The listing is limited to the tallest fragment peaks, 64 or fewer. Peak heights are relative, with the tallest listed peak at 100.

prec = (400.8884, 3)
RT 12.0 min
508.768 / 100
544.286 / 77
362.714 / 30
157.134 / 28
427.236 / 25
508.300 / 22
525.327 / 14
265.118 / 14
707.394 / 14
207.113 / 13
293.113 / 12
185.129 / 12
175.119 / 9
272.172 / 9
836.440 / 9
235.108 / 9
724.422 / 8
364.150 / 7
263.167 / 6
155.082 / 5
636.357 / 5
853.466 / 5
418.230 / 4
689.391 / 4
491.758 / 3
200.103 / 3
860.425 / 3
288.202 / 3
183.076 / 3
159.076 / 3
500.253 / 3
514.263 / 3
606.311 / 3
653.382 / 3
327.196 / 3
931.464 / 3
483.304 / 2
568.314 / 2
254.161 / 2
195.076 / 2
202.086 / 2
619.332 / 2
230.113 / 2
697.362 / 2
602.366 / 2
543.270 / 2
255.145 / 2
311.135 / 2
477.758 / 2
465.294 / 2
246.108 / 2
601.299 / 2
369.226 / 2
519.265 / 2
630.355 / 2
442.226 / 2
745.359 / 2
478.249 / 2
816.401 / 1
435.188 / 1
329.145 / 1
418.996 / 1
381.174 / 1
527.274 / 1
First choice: LAYEAQPRPR (prob. 0.99)
Modifications: none
Theoretical neutral mass: 1199.6411 Da
Mass error: +1.9 ppm
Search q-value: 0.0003
Peak identities: y(1) = 175.119; y(2) = 272.172; y(4) = 525.327; y(4)++ = 263.167; y(5) = 653.382; y(5)++ = 327.196; y(6) = 724.422; y(6)++ = 362.714; y(7) = 853.466; y(7)++ = 427.236; y(8)++ = 508.768; y(9)++ = 544.286; b(2) = 185.129; y(2)-H2O = 254.161; y(2)-NH3 = 255.145; y(4)-NH3 = 508.300; y(5)-NH3 = 636.357; y(6)-NH3 = 707.394; y(7)-NH3 = 836.440; y(7)-H2O++ = 418.230; y(8)-NH3++ = 500.253; a(2) = 157.134; internal-AQ = 200.103; internal-AY-CO = 207.113; internal-AY = 235.108; internal-YE-CO = 265.118; internal-YE = 293.113; internal-EAQ-H2O = 311.135; internal-EAQ = 329.145; internal-AYE = 364.150; internal-AYEA = 435.188

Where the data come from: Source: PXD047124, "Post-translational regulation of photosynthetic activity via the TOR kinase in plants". Species: Nicotiana benthamiana. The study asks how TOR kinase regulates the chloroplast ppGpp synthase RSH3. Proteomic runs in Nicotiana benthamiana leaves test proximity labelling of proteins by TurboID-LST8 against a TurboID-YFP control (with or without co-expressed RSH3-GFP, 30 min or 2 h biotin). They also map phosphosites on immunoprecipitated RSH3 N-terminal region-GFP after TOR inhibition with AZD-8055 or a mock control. For digestion, trypsin was used. Instrument used: Q Exactive. Fragmentation used: HCD.